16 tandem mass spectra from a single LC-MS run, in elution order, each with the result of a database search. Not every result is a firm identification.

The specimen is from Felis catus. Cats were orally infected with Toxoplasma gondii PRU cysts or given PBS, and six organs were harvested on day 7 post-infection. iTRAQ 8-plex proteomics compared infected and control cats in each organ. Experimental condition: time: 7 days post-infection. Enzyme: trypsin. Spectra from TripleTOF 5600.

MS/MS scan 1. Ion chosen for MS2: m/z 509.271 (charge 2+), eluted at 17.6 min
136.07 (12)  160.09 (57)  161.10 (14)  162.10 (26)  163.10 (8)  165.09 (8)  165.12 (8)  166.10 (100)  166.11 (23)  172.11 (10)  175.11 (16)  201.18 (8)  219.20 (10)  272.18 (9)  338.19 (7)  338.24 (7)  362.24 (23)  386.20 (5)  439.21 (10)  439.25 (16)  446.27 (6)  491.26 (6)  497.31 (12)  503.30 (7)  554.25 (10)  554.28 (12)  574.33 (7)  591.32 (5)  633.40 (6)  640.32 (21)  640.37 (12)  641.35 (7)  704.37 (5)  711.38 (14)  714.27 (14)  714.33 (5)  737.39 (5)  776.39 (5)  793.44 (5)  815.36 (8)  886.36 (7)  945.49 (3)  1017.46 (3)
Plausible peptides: not identified

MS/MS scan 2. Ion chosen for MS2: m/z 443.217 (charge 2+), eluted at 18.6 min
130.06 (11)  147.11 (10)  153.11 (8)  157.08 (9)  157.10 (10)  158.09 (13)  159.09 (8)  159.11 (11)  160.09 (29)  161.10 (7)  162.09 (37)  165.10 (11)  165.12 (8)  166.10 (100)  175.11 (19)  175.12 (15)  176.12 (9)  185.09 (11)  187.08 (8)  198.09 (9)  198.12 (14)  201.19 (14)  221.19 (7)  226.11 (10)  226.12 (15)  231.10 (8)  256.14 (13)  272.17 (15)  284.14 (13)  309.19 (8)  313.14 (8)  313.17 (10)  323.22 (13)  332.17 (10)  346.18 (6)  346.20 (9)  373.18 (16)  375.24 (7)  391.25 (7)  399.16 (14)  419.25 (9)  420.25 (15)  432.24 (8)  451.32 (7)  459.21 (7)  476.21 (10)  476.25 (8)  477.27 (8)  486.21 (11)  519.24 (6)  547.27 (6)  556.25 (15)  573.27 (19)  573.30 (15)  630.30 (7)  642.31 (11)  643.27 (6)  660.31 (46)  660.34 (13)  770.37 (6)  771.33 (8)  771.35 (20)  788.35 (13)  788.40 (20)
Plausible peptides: unidentified

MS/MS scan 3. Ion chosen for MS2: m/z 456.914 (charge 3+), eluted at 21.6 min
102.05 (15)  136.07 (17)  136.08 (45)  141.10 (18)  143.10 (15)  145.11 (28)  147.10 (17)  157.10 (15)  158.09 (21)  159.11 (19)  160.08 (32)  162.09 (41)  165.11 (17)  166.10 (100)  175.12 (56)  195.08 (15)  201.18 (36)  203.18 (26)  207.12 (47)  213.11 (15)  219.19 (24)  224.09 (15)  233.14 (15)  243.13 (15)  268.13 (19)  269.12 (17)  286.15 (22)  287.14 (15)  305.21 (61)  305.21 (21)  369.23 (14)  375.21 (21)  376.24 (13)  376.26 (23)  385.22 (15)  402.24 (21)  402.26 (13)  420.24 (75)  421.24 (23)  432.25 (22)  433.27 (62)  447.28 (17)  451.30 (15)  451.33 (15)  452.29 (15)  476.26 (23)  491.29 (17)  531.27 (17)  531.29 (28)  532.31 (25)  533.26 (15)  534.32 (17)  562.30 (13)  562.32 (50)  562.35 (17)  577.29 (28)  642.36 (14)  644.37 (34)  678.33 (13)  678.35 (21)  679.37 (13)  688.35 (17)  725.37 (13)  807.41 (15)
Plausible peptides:
* (itraq8)-QEYLEVQR - 45%
Fragment annotation:
| m/z | ion |
|---|---|
| 175.12 | y1 |
| 531.29 | y4 |
| 644.37 | y5 |
| 433.27 | b1 |
| 562.32 | b2 |
| 725.37 | b3 |
| 158.09 | y1-17 |
| 286.15 | y2-17 |
| 385.22 | y3-17 |
| 534.32 | a2 |
| 136.08 | imm(Y) |
| 305.21 | cleaved tag |

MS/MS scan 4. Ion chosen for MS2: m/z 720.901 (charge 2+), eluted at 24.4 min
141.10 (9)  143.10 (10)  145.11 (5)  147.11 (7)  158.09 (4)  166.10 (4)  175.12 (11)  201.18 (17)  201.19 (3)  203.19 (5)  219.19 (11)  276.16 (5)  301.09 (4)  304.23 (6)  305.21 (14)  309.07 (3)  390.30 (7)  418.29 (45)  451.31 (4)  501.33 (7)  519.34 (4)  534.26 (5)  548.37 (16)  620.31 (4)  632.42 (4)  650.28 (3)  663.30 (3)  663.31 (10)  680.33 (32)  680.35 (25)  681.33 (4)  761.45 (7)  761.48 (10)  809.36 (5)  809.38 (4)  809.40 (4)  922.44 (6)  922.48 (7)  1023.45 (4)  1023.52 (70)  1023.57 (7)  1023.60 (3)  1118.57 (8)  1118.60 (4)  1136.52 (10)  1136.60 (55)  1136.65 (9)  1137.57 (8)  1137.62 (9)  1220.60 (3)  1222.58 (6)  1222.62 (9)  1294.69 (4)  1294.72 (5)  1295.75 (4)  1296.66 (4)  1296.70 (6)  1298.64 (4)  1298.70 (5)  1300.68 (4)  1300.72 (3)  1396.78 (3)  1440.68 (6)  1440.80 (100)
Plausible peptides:
* (itraq8)-ITIEPGTSYR - 55%
Fragment annotation:
| m/z | ion |
|---|---|
| 175.12 | y1 |
| 680.33 | y6 |
| 809.38 | y7 |
| 922.48 | y8 |
| 1023.52 | y9 |
| 418.29 | b1 |
| 519.34 | b2 |
| 632.42 | b3 |
| 761.48 | b4 |
| 158.09 | y1-17 |
| 663.31 | y6-17 |
| 501.33 | b2-18 |
| 390.30 | a1 |
| 1440.80 | parent |
| 305.21 | cleaved tag |

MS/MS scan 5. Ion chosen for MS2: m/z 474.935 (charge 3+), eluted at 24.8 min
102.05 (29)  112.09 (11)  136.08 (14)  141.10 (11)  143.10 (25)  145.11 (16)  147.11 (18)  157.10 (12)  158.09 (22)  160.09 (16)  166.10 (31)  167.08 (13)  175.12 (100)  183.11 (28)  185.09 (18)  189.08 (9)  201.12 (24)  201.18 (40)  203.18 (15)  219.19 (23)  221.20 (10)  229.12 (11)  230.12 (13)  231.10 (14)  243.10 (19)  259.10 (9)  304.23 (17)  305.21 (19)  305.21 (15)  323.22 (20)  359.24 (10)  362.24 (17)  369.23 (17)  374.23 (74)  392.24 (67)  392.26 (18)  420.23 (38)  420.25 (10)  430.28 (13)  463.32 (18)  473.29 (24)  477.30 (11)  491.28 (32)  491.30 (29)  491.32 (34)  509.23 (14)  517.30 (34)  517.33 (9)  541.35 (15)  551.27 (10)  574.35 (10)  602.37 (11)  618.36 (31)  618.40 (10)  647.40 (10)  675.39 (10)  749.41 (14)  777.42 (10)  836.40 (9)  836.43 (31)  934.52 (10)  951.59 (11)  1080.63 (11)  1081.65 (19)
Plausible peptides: no peptide assigned

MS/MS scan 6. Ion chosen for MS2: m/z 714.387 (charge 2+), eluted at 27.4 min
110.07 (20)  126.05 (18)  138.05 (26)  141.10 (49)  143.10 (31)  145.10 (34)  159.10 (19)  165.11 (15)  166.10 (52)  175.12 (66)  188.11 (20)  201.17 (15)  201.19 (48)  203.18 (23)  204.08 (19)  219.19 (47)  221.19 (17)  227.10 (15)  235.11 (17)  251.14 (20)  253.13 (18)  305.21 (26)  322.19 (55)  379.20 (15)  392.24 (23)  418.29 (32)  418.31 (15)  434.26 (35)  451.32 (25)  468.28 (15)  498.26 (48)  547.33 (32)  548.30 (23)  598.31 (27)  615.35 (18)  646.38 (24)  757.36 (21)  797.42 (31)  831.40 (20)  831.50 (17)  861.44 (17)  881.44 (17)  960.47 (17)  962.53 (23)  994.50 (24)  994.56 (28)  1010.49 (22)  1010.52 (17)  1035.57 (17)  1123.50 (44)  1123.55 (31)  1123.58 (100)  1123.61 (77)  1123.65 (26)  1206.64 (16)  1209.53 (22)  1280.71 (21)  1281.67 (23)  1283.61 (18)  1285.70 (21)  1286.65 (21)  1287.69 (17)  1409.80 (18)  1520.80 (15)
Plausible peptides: not identified

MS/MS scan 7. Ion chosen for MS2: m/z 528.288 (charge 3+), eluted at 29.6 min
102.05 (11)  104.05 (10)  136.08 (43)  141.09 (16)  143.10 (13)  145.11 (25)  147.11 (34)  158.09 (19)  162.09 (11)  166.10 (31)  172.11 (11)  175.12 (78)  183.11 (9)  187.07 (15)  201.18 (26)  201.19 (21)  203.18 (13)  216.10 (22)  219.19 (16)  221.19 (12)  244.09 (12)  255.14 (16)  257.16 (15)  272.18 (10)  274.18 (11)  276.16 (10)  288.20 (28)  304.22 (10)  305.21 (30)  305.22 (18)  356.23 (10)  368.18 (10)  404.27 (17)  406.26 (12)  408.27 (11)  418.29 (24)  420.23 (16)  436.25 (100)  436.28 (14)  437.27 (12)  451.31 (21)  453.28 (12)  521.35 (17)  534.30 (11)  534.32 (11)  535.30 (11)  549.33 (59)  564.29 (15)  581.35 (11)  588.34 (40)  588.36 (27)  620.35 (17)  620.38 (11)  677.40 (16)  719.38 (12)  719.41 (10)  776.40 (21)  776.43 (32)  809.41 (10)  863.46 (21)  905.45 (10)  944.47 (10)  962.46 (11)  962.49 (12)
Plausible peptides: none found

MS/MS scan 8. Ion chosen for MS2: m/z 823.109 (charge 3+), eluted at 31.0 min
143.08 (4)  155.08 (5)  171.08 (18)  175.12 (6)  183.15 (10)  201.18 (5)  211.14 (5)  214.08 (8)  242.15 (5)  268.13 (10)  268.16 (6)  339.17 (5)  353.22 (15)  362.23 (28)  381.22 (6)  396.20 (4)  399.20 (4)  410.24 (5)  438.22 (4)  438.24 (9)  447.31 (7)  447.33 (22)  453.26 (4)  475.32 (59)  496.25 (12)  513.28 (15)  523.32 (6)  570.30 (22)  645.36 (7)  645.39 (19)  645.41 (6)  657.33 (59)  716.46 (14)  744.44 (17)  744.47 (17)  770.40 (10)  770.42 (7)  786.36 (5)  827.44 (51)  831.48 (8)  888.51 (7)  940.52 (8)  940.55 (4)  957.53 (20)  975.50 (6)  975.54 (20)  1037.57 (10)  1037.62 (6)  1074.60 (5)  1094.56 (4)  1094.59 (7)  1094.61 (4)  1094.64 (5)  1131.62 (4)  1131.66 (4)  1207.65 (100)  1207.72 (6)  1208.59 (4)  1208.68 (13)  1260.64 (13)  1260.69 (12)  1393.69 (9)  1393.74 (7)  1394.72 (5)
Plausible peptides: not identified

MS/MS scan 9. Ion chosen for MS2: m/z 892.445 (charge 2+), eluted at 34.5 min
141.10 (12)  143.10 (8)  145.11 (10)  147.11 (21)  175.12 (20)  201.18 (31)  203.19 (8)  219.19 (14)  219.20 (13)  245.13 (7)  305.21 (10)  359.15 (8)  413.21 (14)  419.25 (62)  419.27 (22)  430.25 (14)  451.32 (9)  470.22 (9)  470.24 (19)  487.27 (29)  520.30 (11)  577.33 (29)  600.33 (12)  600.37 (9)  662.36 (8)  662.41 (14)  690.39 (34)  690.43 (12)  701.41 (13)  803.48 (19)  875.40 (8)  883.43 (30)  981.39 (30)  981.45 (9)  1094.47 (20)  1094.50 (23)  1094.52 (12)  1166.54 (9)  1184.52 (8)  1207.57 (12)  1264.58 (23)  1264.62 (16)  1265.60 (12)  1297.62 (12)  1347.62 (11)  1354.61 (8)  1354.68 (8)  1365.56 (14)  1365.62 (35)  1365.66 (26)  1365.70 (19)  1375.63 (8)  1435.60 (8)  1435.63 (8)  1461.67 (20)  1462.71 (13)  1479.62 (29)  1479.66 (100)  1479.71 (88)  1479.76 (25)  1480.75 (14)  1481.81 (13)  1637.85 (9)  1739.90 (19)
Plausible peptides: unidentified

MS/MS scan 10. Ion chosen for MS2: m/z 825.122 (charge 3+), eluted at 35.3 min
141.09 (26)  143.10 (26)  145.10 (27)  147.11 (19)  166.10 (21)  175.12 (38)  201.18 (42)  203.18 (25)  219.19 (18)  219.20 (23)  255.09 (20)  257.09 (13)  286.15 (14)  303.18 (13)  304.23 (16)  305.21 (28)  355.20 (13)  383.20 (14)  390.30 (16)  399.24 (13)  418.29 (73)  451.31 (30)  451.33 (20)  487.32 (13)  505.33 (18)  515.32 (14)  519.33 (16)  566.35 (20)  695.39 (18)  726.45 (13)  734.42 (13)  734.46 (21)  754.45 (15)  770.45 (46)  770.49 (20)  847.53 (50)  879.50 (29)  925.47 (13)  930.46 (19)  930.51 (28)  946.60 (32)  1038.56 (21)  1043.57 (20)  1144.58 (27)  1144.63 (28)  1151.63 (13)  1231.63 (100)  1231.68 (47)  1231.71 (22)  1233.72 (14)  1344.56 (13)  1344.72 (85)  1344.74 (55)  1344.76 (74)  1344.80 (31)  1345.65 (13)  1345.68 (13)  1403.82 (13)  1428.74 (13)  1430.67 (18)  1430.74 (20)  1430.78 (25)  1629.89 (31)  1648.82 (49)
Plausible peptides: not identified

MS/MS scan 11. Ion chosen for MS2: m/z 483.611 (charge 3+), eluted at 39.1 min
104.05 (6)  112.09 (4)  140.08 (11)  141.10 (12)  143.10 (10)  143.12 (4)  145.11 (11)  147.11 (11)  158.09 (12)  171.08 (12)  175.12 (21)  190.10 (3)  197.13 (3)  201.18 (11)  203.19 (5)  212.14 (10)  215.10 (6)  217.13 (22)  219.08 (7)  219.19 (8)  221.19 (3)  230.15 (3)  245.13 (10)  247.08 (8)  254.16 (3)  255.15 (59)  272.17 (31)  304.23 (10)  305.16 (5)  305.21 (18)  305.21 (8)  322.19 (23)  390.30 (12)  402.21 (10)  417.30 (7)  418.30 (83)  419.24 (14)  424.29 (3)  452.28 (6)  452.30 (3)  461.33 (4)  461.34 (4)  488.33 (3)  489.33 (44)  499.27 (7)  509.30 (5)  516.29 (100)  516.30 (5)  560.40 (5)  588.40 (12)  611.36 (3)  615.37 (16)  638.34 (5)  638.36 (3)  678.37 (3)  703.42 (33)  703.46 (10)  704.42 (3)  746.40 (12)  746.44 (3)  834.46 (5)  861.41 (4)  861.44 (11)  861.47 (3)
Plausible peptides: unassigned

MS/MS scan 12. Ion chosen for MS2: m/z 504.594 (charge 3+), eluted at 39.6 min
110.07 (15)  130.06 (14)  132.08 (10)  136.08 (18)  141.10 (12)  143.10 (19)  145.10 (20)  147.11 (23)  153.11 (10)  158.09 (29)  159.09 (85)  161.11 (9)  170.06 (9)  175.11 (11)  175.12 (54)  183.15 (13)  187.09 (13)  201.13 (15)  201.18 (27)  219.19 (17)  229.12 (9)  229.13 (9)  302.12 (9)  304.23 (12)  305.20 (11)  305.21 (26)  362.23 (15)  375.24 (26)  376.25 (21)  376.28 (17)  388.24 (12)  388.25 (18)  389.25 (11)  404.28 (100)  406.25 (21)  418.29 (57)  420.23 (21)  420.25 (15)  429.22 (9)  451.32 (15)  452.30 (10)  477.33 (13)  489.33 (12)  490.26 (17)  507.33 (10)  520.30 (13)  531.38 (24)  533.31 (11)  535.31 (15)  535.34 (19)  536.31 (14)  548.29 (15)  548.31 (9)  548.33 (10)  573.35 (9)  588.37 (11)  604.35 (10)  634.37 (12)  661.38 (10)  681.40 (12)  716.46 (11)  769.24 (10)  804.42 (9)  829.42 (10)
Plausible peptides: unidentified

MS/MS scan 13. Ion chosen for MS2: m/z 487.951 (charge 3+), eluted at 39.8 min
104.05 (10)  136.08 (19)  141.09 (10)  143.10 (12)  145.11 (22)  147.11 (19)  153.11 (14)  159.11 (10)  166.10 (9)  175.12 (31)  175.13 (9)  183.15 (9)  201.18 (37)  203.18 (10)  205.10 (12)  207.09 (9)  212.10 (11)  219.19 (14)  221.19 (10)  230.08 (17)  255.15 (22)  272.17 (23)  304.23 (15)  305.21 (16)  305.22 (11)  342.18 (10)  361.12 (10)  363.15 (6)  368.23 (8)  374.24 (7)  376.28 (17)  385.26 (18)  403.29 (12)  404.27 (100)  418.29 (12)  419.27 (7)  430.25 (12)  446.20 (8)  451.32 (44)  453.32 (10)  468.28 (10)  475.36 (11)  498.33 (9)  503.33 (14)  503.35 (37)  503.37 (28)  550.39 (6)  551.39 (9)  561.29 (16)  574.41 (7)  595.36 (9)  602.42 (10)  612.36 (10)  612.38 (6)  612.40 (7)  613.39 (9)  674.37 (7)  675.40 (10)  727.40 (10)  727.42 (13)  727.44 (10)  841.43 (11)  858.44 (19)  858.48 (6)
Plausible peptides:
* (itraq8)-LQELIMAPSR - 75%
Fragment annotation:
| m/z | ion |
|---|---|
| 175.12 | y1 |
| 430.25 | y4 |
| 561.29 | y5 |
| 674.37 | y6 |
| 418.29 | b1 |
| 675.40 | b3 |
| 342.18 | y3-17 |
| 104.05 | imm(M) |

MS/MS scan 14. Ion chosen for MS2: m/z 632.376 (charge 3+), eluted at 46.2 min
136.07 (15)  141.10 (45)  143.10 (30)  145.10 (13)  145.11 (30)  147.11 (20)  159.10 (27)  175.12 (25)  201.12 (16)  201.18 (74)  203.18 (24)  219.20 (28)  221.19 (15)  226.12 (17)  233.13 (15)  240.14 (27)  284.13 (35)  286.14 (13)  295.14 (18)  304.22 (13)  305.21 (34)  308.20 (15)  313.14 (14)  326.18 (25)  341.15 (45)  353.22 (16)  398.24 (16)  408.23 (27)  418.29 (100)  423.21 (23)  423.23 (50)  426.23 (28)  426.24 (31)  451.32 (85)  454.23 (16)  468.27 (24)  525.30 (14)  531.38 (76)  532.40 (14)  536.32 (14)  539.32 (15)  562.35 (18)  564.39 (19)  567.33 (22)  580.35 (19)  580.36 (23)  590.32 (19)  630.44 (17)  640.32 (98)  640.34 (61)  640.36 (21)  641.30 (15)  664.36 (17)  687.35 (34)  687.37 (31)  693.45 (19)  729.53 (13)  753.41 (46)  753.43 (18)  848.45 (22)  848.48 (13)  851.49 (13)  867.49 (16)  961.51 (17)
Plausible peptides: no reliable match

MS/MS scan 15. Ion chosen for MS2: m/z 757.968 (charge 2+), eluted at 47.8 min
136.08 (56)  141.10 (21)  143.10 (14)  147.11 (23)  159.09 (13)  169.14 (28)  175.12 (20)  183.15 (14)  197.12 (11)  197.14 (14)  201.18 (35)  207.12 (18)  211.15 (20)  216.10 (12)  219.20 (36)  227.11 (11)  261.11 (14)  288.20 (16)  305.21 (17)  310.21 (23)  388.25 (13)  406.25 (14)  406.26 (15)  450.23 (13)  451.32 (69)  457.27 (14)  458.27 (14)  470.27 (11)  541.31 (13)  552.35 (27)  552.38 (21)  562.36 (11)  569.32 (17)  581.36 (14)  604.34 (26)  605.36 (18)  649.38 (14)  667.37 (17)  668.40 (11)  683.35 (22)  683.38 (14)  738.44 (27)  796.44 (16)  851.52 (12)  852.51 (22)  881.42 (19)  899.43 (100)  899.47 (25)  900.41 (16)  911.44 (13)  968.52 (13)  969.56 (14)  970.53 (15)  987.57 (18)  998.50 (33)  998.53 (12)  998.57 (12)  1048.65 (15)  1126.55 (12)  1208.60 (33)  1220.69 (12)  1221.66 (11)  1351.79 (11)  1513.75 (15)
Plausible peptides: no peptide assigned

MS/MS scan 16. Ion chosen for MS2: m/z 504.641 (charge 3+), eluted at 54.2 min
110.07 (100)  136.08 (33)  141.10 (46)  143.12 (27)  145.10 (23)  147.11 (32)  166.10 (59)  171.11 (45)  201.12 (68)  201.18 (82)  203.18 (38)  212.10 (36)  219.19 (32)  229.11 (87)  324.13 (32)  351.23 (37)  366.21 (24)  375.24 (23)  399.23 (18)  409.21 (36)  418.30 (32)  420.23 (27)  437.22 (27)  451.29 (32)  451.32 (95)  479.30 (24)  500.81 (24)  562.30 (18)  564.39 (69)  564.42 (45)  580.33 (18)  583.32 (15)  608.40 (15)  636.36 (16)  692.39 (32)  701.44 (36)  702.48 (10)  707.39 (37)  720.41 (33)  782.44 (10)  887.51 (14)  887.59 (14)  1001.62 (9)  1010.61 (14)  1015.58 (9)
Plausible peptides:
* (itraq8)-LSVPVTC(cam)K(itraq8) - 30%
Fragment annotation:
| m/z | ion |
|---|---|
| 451.32 | y1 |
| 418.30 | b1 |
| 701.44 | b4 |